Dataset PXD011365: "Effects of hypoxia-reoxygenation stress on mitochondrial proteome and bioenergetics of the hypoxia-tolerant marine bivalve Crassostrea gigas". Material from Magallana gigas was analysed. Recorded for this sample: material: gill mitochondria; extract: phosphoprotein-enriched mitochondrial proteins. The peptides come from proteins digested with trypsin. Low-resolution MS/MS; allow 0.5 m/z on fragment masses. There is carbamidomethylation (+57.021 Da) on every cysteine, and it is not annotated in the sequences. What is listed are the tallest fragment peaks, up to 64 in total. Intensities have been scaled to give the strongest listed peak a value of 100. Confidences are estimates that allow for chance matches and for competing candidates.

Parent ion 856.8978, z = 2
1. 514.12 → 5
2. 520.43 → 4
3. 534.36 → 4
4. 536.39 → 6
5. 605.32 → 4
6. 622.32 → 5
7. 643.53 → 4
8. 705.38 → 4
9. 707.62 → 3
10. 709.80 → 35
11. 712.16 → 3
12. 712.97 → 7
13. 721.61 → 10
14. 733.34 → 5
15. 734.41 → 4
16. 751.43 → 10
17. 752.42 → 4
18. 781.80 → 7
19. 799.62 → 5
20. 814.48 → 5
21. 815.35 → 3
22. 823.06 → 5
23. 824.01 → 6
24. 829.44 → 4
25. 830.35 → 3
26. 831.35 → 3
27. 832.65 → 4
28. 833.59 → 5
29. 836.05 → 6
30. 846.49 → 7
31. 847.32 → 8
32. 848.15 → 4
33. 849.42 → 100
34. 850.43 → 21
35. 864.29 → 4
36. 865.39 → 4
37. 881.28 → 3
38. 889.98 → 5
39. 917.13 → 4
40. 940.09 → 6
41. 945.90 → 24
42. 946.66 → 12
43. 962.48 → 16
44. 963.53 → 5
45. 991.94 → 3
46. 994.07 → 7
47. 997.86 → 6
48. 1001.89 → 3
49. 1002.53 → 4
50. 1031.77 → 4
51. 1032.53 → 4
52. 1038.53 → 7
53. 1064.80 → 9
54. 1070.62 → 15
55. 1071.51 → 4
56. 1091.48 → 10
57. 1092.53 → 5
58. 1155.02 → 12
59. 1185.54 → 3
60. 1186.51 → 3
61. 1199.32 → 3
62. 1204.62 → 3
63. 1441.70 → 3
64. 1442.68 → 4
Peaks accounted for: 849.42 is y8, 962.48 is y9 +I, 1091.48 is y10 +E, 1204.62 is y11 +L, 622.32 is b5, 751.43 is b6 +E, 864.29 is b7 +I, 1186.51 is y11-H2O, 605.32 is b5-NH3, 733.34 is b6-H2O, 846.49 is b7-H2O, 847.32 is b7-NH3, 848.15 is b7-NH3 isotope, 850.43 is y8 isotope, 963.53 is y9 isotope, 1092.53 is y10 isotope
What it could be:
* GCYQLEIPGGNAMFR - 0.90
Mods: only the fixed ones
Elemental formula: C74H113N21O22S2
Theoretical neutral mass: 1711.7810 Da
Precursor mass error: +0.0 ppm
Share of listed intensity explained: 41%
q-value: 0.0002
Stretches of unproven order: G1-Q4, P8-R15